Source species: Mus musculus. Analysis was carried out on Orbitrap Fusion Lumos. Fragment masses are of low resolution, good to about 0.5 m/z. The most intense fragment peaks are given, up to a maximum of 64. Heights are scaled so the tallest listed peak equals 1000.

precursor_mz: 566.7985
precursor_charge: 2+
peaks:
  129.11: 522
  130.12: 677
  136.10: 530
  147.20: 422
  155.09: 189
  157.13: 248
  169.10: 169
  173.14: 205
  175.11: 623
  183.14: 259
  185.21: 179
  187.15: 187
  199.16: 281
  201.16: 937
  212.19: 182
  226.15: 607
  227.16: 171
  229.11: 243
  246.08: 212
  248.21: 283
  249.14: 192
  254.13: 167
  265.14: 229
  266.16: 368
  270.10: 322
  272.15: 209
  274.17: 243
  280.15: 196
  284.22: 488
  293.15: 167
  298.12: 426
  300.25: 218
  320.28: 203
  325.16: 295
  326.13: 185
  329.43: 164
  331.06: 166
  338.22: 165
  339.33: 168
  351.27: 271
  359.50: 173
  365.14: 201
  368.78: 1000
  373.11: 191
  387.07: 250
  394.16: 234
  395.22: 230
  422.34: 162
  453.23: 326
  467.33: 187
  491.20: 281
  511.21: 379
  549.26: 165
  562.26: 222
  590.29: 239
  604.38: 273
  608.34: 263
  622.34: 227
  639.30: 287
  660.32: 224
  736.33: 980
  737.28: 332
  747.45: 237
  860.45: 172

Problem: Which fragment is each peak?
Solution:
| m/z | ion |
|---|---|
| 147.20 | y1 +K |
| 284.22 | y2 +H |
| 511.21 | y4 +VQ |
| 639.30 | y5 +Q |
| 320.28 | y5++ |
| 736.33 | y6 +P |
| 368.78 | y6++ |
| 298.12 | b2 +(-nh3)-QW |
| 129.11 | y1-H2O |
| 266.16 | y2-H2O |
| 394.16 | y3-H2O |
| 280.15 | b2-H2O |
| 270.10 | a2 |
| 622.34 | b5 or y5-NH3 |
| 737.28 | y6 isotope |

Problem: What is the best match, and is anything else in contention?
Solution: (-nh3)-QWVPQVQHK
P(correct): 99%